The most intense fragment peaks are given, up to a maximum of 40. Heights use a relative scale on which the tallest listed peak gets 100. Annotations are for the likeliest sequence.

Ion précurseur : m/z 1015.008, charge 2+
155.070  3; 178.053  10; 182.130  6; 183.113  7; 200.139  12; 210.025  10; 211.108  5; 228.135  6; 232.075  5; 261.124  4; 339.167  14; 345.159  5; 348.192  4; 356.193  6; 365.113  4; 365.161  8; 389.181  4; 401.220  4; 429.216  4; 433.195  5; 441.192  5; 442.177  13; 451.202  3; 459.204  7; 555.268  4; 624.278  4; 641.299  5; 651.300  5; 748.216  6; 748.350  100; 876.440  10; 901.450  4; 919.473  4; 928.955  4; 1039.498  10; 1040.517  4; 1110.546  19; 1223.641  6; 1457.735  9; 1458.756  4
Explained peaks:
651.30  y6
748.35  y7
876.44  y8
1039.50  y9
1110.55  y10
1223.64  y11
1457.74  y13
901.45  y16++
228.14  b2
356.19  b3
459.20  b4
919.47  b8
211.11  b2-NH3
339.17  b3-NH3
441.19  b4-H2O
442.18  b4-NH3
555.27  b5-NH3
641.30  b6-H2O
1458.76  b13-NH3
200.14  a2
232.08  int QC
345.16  int QCI
348.19  int ISF
429.22  int PPSF
451.20  int CISF
Ranking:
  QVQCISFIAYKPPSFTEA (0.99)
Mods: none | Theoretical neutral mass: 2028.0026 Da | Explained intensity: 77% | Observed mass: 2028.001 Da | Stretches of unproven order: Q1-V2, S6-F7, P13-A18

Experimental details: Species: Arabidopsis thaliana. Conditions of this sample: strain: Col-0; material: seedlings; time: 2 weeks old. Protease for the digest: trypsin. Instrument: Q Exactive, HCD.